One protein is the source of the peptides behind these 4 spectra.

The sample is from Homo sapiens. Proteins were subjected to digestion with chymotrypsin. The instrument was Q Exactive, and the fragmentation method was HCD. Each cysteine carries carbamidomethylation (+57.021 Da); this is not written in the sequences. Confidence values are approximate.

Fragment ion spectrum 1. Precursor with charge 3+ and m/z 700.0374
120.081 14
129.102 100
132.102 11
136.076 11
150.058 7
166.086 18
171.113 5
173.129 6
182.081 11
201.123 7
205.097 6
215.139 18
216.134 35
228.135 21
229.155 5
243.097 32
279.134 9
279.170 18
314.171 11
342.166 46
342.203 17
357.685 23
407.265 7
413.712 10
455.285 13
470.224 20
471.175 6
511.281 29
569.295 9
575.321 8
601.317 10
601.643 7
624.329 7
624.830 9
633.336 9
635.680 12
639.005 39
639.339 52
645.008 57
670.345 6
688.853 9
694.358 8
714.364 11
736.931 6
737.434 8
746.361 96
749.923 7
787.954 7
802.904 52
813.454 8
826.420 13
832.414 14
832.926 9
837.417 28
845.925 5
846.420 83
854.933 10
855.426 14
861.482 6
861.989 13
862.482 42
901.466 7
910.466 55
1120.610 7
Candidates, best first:
  RQSRGEPPLPEEDLSKLF, very high
Fragment assignments:
166.086 y1
279.170 y2
407.265 y3
714.364 b6
357.685 b6++
511.281 b9++
624.329 b11++
688.853 b12++
746.361 b13++
802.904 b14++
846.420 b15++
910.466 b16++
837.417 b15-H2O++
901.466 b16-H2O++
694.358 precursor-NH3+++
471.175 PEED internal
120.081 imm F
624.830 b11++ 13C

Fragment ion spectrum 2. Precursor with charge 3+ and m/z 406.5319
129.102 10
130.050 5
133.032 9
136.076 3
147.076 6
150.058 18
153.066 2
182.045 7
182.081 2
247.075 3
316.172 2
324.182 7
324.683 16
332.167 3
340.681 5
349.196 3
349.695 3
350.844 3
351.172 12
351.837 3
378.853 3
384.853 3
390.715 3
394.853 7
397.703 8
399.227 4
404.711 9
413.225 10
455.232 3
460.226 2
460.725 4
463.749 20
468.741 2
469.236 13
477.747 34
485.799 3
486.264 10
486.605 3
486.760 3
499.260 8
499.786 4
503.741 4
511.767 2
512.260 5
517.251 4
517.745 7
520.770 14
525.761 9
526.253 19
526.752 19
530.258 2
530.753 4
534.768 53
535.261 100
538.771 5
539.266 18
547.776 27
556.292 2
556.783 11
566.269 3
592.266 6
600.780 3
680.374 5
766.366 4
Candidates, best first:
  QQRRQQENM, very high
Fragment assignments:
150.058 y1
413.225 b3
349.196 b5++
477.747 b7++
534.768 b8++
247.075 y2-NH3
340.681 b5-NH3++
404.711 b6-NH3++
468.741 b7-H2O++
469.236 b7-NH3++
525.761 b8-H2O++
526.253 b8-NH3++
526.752 b8-NH3++ 13C

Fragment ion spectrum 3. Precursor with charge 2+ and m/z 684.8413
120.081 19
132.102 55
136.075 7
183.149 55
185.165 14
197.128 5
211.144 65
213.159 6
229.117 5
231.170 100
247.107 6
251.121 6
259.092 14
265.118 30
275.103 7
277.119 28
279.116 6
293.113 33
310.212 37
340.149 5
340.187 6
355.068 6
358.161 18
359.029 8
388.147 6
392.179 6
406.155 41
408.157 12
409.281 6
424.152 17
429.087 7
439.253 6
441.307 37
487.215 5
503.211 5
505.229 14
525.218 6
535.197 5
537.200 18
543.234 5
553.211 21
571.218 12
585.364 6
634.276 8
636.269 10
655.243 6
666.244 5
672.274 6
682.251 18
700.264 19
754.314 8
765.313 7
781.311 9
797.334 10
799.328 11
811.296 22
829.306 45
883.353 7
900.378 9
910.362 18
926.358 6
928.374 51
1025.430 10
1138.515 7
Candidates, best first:
  EYMFEEVPIVI, very high
Fragment assignments:
132.102 y1
231.170 y2
441.307 y4
293.113 b2
424.152 b3
571.218 b4
700.264 b5
829.306 b6
928.374 b7
1025.430 b8
1138.515 b9
213.159 y2-H2O
275.103 b2-H2O
553.211 b4-H2O
682.251 b5-H2O
811.296 b6-H2O
910.362 b7-H2O
265.118 a2
672.274 a5
900.378 a7
183.149 PI-CO internal
197.128 VP internal
211.144 PI internal
229.117 EV internal
251.121 MF-CO internal
259.092 EE internal
277.119 FE internal
279.116 MF internal
310.212 VPI internal
340.149 EEV-H2O internal
358.161 EEV internal
408.157 MFE internal
409.281 VPIV internal
439.253 EVPI internal
505.229 FEEV internal
537.200 MFEE internal
120.081 imm F
136.075 imm Y

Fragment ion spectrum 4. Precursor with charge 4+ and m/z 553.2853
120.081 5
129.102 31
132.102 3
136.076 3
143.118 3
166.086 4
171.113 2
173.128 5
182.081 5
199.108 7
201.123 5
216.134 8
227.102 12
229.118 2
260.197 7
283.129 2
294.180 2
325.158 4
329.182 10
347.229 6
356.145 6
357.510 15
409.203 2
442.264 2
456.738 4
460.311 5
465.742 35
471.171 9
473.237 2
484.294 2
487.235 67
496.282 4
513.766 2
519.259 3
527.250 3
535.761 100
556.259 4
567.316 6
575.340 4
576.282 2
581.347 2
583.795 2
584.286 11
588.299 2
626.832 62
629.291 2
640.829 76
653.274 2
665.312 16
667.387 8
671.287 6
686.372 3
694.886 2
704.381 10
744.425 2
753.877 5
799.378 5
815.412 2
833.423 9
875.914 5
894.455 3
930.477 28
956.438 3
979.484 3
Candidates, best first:
  MQRQSRGEPPLPEEDLSKL, very high
Fragment assignments:
132.102 y1
260.197 y2
347.229 y3
460.311 y4
575.340 y5
704.381 y6
833.423 y7
930.477 y8
465.742 y8++
487.235 b8++
325.158 b8+++
535.761 b9++
357.510 b9+++
584.286 b10++
640.829 b11++
753.877 b13++
875.914 b15++
686.372 y6-H2O
815.412 y7-H2O
456.738 y8-H2O++
513.766 y9-NH3++
956.438 b8-NH3
173.128 LS-CO internal
199.108 EP-CO internal
201.123 LS internal
216.134 SK internal
227.102 EP internal
229.118 DL internal
356.145 PEE internal
471.171 PEED internal
671.287 PEEDLS internal

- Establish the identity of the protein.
  Eukaryotic translation initiation factor 3 subunit H (EIF3H, O15372).

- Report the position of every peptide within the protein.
  EYMFEEVPIVI (195-205), QQRRQQENM (278-286), MQRQSRGEPPLPEEDLSKL (286-304), RQSRGEPPLPEEDLSKLF (288-305).

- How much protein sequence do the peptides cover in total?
  Out of 352 residues, 39; that is 11%.